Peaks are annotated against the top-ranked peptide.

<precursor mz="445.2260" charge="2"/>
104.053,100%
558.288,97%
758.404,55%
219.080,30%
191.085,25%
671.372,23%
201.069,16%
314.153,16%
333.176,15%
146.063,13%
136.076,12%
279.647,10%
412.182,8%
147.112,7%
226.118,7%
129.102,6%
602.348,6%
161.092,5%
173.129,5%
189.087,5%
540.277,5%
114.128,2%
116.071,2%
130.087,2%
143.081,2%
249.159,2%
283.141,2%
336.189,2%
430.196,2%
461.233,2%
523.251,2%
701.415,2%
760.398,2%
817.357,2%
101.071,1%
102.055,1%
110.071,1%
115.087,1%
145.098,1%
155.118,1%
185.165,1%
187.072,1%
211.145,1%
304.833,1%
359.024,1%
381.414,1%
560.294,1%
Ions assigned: 104.053 -> imm M | 558.288 -> y5 | 758.404 -> y7 | 219.080 -> b2 | 191.085 -> a2 | 671.372 -> y6 | 201.069 -> b2-H2O | 314.153 -> b3-H2O | 333.176 -> y3 | 279.647 -> y5++ | 412.182 -> int PQGE | 147.112 -> y1 | 226.118 -> int PQ | 129.102 -> y1-H2O | 540.277 -> y5-H2O | 130.087 -> y1-NH3 | 283.141 -> int PQG | 336.189 -> y6++ | 461.233 -> y4 | 101.071 -> imm Q | 102.055 -> imm E | 187.072 -> int GE | 211.145 -> int LP
Plausible peptides:
1. MSLPQGEK (firm, 99%)
Monoisotopic mass: 888.4375 Da; Bonds covered: 6 of 7; Specificity: one end was not made by the enzyme; Order taken from the database: G6-E7

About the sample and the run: Sample: Mus musculus. The sample: material: brain. For digestion, trypsin was used. The measurements were made on Q Exactive.